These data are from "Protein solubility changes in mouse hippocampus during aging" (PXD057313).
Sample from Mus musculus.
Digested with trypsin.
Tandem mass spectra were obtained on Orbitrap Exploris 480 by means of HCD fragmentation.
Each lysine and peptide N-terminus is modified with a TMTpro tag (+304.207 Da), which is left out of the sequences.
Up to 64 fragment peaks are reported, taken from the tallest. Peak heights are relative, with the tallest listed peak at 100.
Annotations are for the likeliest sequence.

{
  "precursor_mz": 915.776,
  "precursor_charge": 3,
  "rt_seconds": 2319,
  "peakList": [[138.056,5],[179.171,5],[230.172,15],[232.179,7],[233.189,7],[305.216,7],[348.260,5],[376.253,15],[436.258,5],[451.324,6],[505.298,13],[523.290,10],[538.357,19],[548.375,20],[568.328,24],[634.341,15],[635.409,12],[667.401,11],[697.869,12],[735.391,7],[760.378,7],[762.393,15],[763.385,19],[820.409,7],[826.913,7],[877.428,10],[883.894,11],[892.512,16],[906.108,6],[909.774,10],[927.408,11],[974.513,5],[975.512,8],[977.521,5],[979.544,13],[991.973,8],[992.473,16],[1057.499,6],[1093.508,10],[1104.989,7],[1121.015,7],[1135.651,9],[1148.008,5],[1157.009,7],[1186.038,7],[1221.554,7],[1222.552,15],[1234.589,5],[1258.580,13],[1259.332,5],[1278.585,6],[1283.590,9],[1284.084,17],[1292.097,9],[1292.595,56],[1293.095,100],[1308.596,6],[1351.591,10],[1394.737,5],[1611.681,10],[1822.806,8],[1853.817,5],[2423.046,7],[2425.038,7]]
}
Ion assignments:
y1: 451.324
y2: 538.357
y3: 667.401
y5: 892.512
y6: 979.544
y7: 1135.651
y7 2+: 568.328
y10: 1394.737
y10 2+: 697.869
y11 2+: 762.393
y12 2+: 826.913
y16 2+: 991.973
y18 2+: 1121.015
b1: 376.253
b2: 505.298
b3: 634.341
b4: 763.385
b5: 820.409
b6: 877.428
b8: 1093.508
b9: 1222.552
b10: 1351.591
b14 2+: 883.894
b15: 1853.817
b15 2+: 927.408
b19 2+: 1148.008
a1: 348.260
a4: 735.391
p-H2O 3+: 909.774
intact tag: 305.216
y16 2+ iso1: 992.473
Leading candidate: AEEEGGSEEEGSDRSPQESK
Est. probability: 99%
Alternative assignments: n/a
PTMs: only the fixed ones | Elemental formula: C98[13C]14H179N27[15N]4O48 | Bonds covered: 15 of 19 | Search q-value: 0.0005 | Taxon: Mus musculus | Order not shown by the fragments: S7-E8, G11-D13, P16-Q17